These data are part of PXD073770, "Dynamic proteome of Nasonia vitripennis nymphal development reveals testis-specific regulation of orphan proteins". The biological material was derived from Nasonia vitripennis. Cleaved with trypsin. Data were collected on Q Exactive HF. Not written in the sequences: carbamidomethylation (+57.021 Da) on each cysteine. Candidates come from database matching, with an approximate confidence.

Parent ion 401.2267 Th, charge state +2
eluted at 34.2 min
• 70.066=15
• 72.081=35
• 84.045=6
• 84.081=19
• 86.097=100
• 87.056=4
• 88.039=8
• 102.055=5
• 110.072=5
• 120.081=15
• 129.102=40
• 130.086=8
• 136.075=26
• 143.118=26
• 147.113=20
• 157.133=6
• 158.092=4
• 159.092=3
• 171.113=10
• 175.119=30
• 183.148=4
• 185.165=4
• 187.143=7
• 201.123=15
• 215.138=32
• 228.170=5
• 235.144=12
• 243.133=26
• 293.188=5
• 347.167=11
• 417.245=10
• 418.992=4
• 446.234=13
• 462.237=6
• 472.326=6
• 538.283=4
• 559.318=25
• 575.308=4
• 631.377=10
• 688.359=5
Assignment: IELVGDR
P(correct): 90%
Other possibilities: LELVGDR (5%)
I/L variants: identical fragment masses.
Elemental formula: C34H60N10O12
Monoisotopic mass: 800.4392 Da
Mass error: -0.5 ppm
Backbone bonds with an ion: 5 of 6
Measured neutral mass: 800.439 Da
Assigned peaks for the first candidate: 175.119 -> y1 | 347.167 -> y3 | 446.234 -> y4 | 559.318 -> y5 | 688.359 -> y6 | 243.133 -> b2 | 158.092 -> y1-NH3 | 215.138 -> a2 | 72.081 -> V immonium | 84.045 -> E-H2O immonium | 86.097 -> L/I immonium | 88.039 -> D immonium | 102.055 -> E immonium